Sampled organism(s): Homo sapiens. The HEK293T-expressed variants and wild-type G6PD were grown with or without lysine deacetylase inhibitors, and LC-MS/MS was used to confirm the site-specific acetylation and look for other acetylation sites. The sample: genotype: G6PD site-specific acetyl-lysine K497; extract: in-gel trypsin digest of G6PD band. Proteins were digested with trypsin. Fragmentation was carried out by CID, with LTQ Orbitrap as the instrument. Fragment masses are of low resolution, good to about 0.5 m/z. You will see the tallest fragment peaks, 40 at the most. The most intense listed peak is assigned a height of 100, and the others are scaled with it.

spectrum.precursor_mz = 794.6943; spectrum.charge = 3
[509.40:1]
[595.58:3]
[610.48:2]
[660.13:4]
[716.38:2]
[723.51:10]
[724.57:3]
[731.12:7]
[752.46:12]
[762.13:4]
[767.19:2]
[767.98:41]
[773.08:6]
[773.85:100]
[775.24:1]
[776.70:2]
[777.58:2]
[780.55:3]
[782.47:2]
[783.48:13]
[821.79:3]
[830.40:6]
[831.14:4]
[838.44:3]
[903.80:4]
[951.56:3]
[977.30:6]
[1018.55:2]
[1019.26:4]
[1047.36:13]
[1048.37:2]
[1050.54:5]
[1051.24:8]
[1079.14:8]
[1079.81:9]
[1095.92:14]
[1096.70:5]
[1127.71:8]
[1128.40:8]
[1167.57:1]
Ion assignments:
610.48 → y5
723.51 → y6
951.56 → y8
1047.36 → b18 2+
1050.54 → y17 2+
1079.14 → y18 2+
1095.92 → b19-NH3 2+ or b19-H2O 2+
1127.71 → y19 2+
1167.57 → y10
Candidate: KPGM(+15.99)FFNPEESELDLTYGNR + a sodium ion in place of a proton (+21.982 Da) (site open) [0.60]; KP(+15.99)GMFFNPEESELDLTYGNR and a sodium ion in place of a proton (+21.982 Da), position not fixed by the fragments [0.25]
Protein's organism: Homo sapiens